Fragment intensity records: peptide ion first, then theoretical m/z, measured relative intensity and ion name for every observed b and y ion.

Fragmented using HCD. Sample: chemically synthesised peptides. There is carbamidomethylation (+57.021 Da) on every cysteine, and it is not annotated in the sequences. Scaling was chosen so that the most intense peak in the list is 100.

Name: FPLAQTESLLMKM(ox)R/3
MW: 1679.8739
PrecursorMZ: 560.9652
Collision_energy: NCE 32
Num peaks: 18
175.119 21 y1
245.128 32 b2
347.691 11 y5(2+)
358.213 11 b3
429.250 11 b4
450.249 26 y3
512.270 79 y8(2+)
562.794 26 y9(2+)
581.290 53 y4
626.823 21 y10(2+)
662.342 100 y11(2+)
694.374 37 y5
718.884 79 y12(2+)
767.410 26 y13(2+)
807.458 11 y6
894.490 26 y7
1023.533 16 y8
1124.580 16 y9

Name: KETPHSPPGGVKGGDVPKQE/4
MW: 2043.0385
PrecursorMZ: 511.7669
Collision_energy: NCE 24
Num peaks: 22
148.060 13 y1
276.119 3 y2
297.156 16 b5(2+)
340.672 32 b6(2+)
389.198 6 b7(2+)
455.577 100 y14(3+)
456.245 16 b4
482.244 6 b15(3+)
484.588 10 y15(3+)
501.267 13 y4
515.267 6 b16(3+)
544.280 3 b11(2+)
590.316 10 b18(3+)
593.304 10 b5
600.335 3 y5
633.002 3 b19(3+)
634.336 29 y13(2+)
639.322 13 y19(3+)
680.336 19 b6
682.862 39 y14(2+)
726.378 10 y15(2+)
772.384 3 y7

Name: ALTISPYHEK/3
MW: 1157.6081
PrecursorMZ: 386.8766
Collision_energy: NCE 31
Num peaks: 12
147.113 7 y1
185.128 25 b2
276.155 9 y2
286.176 3 b3
337.169 30 y5(2+)
380.685 22 y6(2+)
413.214 49 y3
486.292 33 b5
576.278 22 y4
673.330 54 y5
760.362 100 y6
873.446 6 y7

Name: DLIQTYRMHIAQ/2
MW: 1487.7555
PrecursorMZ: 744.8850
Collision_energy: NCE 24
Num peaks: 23
147.076 13 y1
218.114 16 y2
229.118 14 b2
331.198 11 y3
342.202 11 b3
468.257 8 y4
470.261 3 b4
571.309 3 b5
574.287 15 y9(2+)
579.790 67 b9(2+)
599.297 4 y5
630.830 19 y10(2+)
636.332 84 b10(2+)
671.850 100 b11(2+)
687.372 10 y11(2+)
755.398 6 y6
890.473 4 b7
918.461 7 y7
1019.509 11 y8
1021.514 7 b8
1147.568 10 y9
1158.572 13 b9
1271.656 4 b10

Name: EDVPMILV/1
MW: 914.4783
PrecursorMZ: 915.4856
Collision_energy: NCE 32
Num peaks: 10
231.170 13 y2
245.077 47 b2
344.145 41 b3
344.254 11 y3
441.198 46 b4
572.238 56 b5
572.348 100 y5
671.416 3 y6
685.323 37 b6
798.407 14 b7